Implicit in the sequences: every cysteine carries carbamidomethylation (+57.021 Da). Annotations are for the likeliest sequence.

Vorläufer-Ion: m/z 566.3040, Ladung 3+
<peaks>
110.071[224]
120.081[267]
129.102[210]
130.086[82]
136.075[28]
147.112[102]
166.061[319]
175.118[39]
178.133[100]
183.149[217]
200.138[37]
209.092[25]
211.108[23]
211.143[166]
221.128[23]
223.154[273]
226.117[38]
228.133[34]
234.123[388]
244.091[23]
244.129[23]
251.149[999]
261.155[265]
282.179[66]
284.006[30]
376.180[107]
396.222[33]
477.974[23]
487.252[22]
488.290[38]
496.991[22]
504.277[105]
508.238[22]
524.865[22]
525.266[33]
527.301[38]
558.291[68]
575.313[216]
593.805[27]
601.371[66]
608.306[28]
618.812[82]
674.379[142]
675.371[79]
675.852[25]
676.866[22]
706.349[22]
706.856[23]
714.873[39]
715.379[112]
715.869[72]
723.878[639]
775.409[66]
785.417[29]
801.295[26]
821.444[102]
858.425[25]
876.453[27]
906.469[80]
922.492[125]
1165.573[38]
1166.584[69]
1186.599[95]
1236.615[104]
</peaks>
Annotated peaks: y1 +K (147.112), y2 +N (261.155), y3 +D (376.180), y4 +K (504.277), y5 +A (575.313), y6 +V (674.379), y7 +F (821.444), y8 +T (922.492), y10 +NE (1165.573), y11 +A (1236.615), y11(2+) (618.812), y13(2+) +PL (723.878), b2 +LH (251.149), b7 (775.409), b8 +T (876.453), y1-H2O (129.102), y1-NH3 (130.086), y2-NH3 (244.129), y4-NH3 (487.252), y5-NH3 (558.291), y13-H2O(2+) (714.873), a2 (223.154), internal-PL-CO (183.149), internal-AK (200.138), internal-PL (211.143), internal-NE (244.091), internal-PLA (282.179), internal-PLAN (396.222), internal-PLANE (525.266), imm(H) (110.071), imm(F) (120.081)
Top candidate: LHPLANETFVAKDNK [secure, 99%]
Precursor mass error: -2.5 ppm
Explained intensity: 71%
Bonds covered: 11 of 14
Source protein: Four and a half LIM domains protein 1 (FHL1, Q13642)
Protein positions: 72-86
Protein's organism: Homo sapiens
Residues the ladder does not order: L1-H2, P3-L4, N6-E7

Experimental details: Derived from Homo sapiens. Fragmentation by HCD.